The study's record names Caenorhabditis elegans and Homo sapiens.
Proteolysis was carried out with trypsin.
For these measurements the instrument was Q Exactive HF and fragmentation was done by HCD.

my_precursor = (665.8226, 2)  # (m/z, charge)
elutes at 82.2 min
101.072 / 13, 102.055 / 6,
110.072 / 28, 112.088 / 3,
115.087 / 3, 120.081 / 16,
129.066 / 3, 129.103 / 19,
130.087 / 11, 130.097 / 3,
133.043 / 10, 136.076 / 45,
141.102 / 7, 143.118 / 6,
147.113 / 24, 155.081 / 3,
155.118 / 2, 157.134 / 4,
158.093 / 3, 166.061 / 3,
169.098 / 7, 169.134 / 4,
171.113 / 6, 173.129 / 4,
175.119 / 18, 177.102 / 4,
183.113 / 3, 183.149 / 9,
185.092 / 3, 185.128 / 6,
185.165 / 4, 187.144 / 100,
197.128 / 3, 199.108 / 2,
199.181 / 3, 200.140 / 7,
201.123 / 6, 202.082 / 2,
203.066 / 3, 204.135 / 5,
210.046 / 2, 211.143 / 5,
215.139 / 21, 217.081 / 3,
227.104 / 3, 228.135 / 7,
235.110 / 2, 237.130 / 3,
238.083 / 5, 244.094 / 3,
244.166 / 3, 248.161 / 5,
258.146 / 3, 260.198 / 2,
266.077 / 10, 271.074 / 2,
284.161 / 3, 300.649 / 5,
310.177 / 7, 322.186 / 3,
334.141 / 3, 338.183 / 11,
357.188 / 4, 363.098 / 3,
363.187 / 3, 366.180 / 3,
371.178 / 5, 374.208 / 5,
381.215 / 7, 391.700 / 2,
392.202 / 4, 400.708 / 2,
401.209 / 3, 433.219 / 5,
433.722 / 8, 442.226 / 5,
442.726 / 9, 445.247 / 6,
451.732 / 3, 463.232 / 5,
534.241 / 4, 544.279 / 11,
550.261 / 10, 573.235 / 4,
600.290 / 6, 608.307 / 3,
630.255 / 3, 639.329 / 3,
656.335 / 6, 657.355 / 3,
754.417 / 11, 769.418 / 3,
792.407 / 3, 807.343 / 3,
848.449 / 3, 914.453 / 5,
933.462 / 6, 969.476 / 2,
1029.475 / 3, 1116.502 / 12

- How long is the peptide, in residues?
  11 amino acid residues.

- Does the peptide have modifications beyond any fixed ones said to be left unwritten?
  Yes, modified as follows: carbamidomethylation on C5.

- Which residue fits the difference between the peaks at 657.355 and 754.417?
  Measured gap 97.062 versus residue mass 97.053: a match to proline (P).

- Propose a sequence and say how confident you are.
  TLSDC[Carbamidomethyl]PIYAYK (99%)

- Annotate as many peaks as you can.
  147.113 y1, 310.177 y2, 381.215 y3, 544.279 y4, 657.355 y5, 754.417 y6, 914.453 y7, 1029.475 y8, 1116.502 y9, 215.139 b2, 129.103 y1-H2O, 130.087 y1-NH3, 197.128 b2-H2O, 284.161 b3-H2O, 187.144 a2, 363.098 internal-SDC[Carbamidomethyl], 371.178 internal-C[Carbamidomethyl]PI, 374.208 internal-PIY, 445.247 internal-PIYA, 534.241 internal-C[Carbamidomethyl]PIY, 608.307 internal-PIYAY, 133.043 immonium C(cam), 136.076 immonium Y

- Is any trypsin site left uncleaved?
  No missed sites.

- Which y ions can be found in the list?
  y1, y2, y3, y4, y5, y6, y7, y8 and y9.

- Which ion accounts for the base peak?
  Peak at m/z 187.144, assigned a2: the first 2 residues (TL), charge 1+, minus CO.